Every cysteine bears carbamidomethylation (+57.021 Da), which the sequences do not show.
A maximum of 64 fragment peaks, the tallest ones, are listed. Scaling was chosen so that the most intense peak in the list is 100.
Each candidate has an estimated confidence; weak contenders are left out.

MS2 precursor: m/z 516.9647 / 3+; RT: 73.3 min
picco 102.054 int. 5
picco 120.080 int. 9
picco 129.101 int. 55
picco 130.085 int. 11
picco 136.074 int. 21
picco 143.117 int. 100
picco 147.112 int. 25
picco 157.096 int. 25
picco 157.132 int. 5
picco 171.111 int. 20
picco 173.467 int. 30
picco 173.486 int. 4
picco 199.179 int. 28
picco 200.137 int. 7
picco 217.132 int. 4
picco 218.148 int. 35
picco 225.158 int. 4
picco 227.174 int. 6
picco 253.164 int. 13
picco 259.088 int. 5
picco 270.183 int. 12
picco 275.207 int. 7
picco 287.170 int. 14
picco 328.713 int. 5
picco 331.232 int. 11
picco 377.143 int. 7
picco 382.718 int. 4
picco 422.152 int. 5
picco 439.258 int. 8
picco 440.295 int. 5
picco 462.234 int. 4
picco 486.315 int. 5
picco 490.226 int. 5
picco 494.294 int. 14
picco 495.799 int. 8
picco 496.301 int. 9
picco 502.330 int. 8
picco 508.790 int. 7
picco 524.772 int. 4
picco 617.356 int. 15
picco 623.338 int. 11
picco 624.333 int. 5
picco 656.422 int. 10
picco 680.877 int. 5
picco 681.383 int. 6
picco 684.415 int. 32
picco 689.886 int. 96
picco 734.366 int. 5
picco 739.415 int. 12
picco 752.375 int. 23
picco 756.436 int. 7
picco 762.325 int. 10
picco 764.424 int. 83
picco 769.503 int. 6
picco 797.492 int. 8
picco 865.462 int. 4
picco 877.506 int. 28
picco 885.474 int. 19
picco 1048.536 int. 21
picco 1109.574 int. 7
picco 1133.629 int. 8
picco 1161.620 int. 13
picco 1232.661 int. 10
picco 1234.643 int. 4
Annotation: {"147.112": "y1 +K", "218.148": "y2 +A", "331.232": "y3 +L", "494.294": "y4 +Y", "623.338": "y5 +E", "752.375": "y6 +E", "865.462": "y7 +I", "1109.574": "y9 +PF", "689.886": "y11^2+ +LR", "739.415": "y12^2+ +V", "171.111": "b2 +AV", "440.295": "b4 +LR", "684.415": "b6 +PF", "797.492": "b7 +I", "129.101": "y1-18", "130.085": "y1-17", "200.137": "y2-18", "734.366": "y6-18", "624.333": "y10-18^2+", "680.877": "y11-18^2+", "143.117": "a2", "656.422": "a6", "769.503": "a7", "422.152": "internal-EEY", "102.054": "immonium E", "120.080": "immonium F", "136.074": "immonium Y", "681.383": "y11-18^2+ isotope"}
Putative peptide: AVLRPFIEEYLAK
Estimated confidence: 99%
Calculated mass: 1547.8712 Da | Precursor mass error: +0.7 ppm | Explained intensity: 55% | Cleavages seen: 10 of 12 | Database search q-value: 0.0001 | Observed mass: 1547.872 Da

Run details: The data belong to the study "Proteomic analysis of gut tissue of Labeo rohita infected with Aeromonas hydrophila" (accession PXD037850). Species: Labeo rohita. Conditions of this sample: material: intestine tissue; treatment: vehicle (PBS injection); time: 48 hours post infection. The digestion used trypsin. Note that the data were acquired on Orbitrap Fusion with HCD fragmentation.